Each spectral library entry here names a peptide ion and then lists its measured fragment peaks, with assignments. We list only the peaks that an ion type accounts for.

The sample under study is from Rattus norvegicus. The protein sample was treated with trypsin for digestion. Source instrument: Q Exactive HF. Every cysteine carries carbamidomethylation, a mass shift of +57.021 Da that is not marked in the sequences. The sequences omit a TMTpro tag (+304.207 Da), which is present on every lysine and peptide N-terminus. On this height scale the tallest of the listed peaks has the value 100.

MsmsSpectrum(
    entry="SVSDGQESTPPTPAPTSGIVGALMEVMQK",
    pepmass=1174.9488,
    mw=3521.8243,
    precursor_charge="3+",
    peak_list=[(296.161,14,"internal-TPP"),(451.320,34,"y_1"),(464.251,17,"internal-PPTPA"),(491.315,11,"b_2"),(579.379,24,"y_2"),(693.374,24,"b_4"),(710.419,41,"y_3"),(809.488,23,"y_4"),(878.454,17,"b_6"),(938.531,18,"y_5"),(1007.496,21,"b_7"),(1069.571,26,"y_6"),(1094.529,27,"b_8"),(1167.585,14,"a_9"),(1177.564,55,"b_9-H2O"),(1182.656,15,"y_7"),(1195.578,100,"b_9"),(1310.714,29,"y_9"),(1409.786,16,"y_10"),(1490.730,15,"b_12"),(2328.264,93,"y_20")]
)
ID confidence: firm

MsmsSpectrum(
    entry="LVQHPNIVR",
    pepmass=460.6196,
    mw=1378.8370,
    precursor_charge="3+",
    peak_list=[(110.071,84,"immonium H"),(158.092,2,"y_1-NH3"),(175.119,15,"y_1"),(212.103,12,"internal-PN"),(228.134,2,"internal-VQ"),(235.119,3,"internal-HP"),(257.161,4,"y_2-NH3"),(274.188,3,"y_2"),(305.214,7,"intact tag"),(325.188,11,"internal-PNI"),(387.271,5,"y_3"),(390.303,7,"a_1"),(418.298,36,"b_1"),(424.255,2,"internal-PNIV"),(484.288,6,"y_4-NH3"),(489.372,4,"a_2"),(501.314,17,"y_4"),(517.367,40,"b_2"),(581.340,9,"y_5-NH3"),(598.367,100,"y_5"),(617.430,8,"a_3"),(645.425,44,"b_3"),(735.426,20,"y_6"),(754.489,4,"a_4"),(782.484,5,"b_4"),(846.457,4,"y_7-NH3"),(863.484,11,"y_7"),(945.528,2,"y_8-NH3"),(962.553,11,"y_8"),(993.580,4,"b_6"),(1379.842,4,"precursor")]
)
ID confidence: firm